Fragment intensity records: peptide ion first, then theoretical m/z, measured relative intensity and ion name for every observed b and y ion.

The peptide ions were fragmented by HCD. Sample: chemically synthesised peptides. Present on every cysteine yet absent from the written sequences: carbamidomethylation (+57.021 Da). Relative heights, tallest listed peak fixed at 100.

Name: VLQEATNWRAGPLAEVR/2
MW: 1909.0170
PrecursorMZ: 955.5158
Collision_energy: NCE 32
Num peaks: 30
175.12 47 y1
213.16 8 b2
274.19 100 y2
341.22 11 b3
403.23 7 y3
470.26 6 b4
474.27 6 y4
541.30 3 b5
577.83 9 y10 2+
634.85 4 y11 2+
642.35 2 b6
684.40 8 y6
720.89 35 y13 2+
741.43 19 y7
754.40 2 b14 2+
756.39 3 b7
785.41 4 y14 2+
812.46 23 y8
818.93 2 b15 2+
849.44 5 y15 2+
905.98 3 y16 2+
942.47 2 b8
968.56 1 y9
1098.57 7 b9
1169.61 6 b10
1226.63 5 b11
1436.76 2 b13
1507.80 4 b14
1636.84 33 b15
1735.91 9 b16

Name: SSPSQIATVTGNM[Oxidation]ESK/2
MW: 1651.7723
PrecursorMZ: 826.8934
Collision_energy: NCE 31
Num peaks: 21
147.11 4 y1
175.07 1 b2
234.14 7 y2
272.12 1 b3
359.16 1 b4
363.19 3 y3
487.21 8 b5
510.22 7 y4
600.30 10 b6
624.27 5 y5
671.34 4 b7
681.29 29 y6
739.86 32 y14 2+
782.33 62 y7
881.40 28 y8
982.45 58 y9
1053.49 100 y10
1166.57 39 y11
1294.63 6 y12
1381.66 7 y13
1478.72 1 y14

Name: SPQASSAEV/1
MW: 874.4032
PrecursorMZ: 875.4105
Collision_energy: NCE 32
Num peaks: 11
185.09 14 b2
247.13 3 y2
313.15 37 b3
318.17 2 y3
384.19 100 b4
471.22 38 b5
558.25 10 b6
563.27 3 y6
629.29 18 b7
758.33 22 b8
788.38 8 y8

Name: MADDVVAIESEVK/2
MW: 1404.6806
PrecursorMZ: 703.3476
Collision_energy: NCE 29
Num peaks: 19
147.11 6 y1
203.08 32 b2
246.18 9 y2
318.11 18 b3
375.22 3 y3
433.14 38 b4
462.26 21 y4
532.21 22 b5
591.30 26 y5
631.28 4 b6
702.31 4 b7
704.38 29 y6
775.42 81 y7
815.40 1 b8
874.49 100 y8
973.56 19 y9
1088.58 15 y10
1203.61 40 y11
1274.65 17 y12

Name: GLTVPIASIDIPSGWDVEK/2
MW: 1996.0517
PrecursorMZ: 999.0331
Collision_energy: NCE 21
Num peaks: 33
147.11 2 y1
171.11 1 b2
272.16 27 b3
276.16 3 y2
371.23 30 b4
375.22 2 y3
468.28 3 b5
490.25 5 y4
581.37 6 b6
652.40 9 b7
676.33 1 y5
733.35 2 y6
739.43 4 b8
813.92 100 y15 2+
820.38 2 y7
852.52 4 b9
863.46 9 y16 2+
913.98 2 y17 2+
917.44 53 y8
967.55 5 b10
970.52 1 y18 2+
1030.52 9 y9
1080.63 9 b11
1145.55 21 y10
1258.63 8 y11
1345.66 18 y12
1416.70 11 y13
1507.82 1 b15
1529.78 3 y14
1626.84 67 y15
1721.91 1 b17
1725.91 1 y16
1850.95 1 b18

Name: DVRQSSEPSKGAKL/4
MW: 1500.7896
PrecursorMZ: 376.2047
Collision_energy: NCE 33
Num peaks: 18
132.10 34 y1
186.11 4 b3 2+
215.10 8 b2
234.15 5 y7 3+
258.68 4 y5 2+
260.20 13 y2
302.19 10 y6 2+
337.17 4 b6 2+
350.72 100 y7 2+
371.20 19 b3
388.26 21 y4
429.91 15 y12 3+
499.26 11 b4
502.27 6 y10 2+
516.35 15 y5
603.38 28 y6
673.33 4 b6
700.44 37 y7

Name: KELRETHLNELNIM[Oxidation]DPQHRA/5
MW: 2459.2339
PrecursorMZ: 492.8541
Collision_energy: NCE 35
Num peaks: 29
192.11 3 y3 2+
246.16 15 y2
258.14 1 b2
298.83 2 b7 3+
304.67 63 y5 2+
336.53 1 b8 3+
362.18 5 y6 2+
374.54 8 b9 3+
383.21 41 y3
404.20 4 y10 3+
417.55 18 b10 3+
435.70 20 y7 2+
447.74 39 b7 2+
492.24 13 y8 2+
511.27 23 y4
527.33 3 b4
549.26 26 y9 2+
561.31 27 b9 2+
605.80 8 y10 2+
608.33 100 y5
618.31 15 b15 3+
625.83 48 b10 2+
656.37 4 b5
670.32 3 y11 2+
682.37 21 b11 2+
723.35 20 y6
739.39 24 b12 2+
870.39 10 y7
894.48 4 b7